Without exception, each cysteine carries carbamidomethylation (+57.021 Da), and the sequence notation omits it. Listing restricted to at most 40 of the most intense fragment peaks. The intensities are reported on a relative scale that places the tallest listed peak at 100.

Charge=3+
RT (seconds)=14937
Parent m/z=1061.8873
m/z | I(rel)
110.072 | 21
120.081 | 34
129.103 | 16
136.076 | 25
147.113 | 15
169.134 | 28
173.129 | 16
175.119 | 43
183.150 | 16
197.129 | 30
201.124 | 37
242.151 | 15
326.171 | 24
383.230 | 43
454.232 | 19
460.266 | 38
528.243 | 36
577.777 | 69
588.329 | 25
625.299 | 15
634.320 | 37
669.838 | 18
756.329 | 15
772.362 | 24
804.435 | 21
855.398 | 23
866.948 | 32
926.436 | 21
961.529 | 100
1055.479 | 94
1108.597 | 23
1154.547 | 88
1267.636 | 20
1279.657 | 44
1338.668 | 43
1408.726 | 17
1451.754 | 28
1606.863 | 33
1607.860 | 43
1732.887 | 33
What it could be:
1. (carb)-SVHPYEVAEVIALPVEQGNFPYLQWVR, probability 99%
Modified residues: carbamylation on the N-terminus | Molecular formula: C149H219N37O41 | Theoretical neutral mass: 3182.6189 Da | Error: +6.6 ppm | Intensity explained: 78% | Protein: Protein CutA (CUTA, O60888) | Position in protein: 139-165 | Measured neutral mass: 3182.640 Da
Ion assignments:
mz,ion
175.119,y1
460.266,y3
588.329,y4
961.529,y7
1108.597,y8
1279.657,y10
1732.887,y14
866.948,y14(2+)
756.329,b6
855.398,b7
926.436,b8
1055.479,b9
528.243,b9(2+)
1154.547,b10
577.777,b10(2+)
1267.636,b11
634.320,b11(2+)
1338.668,b12
669.838,b12(2+)
1451.754,b13
169.134,int. PV-CO
197.129,int. PV
242.151,int. LQ
326.171,int. PVE
454.232,int. PVEQ
110.072,Imm-H
120.081,Imm-F
136.076,Imm-Y

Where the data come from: Taxon: Homo sapiens. Conditions of this sample: material: cell line; strain: KURAMOCHI. Digested with trypsin. The fragmentation method was HCD.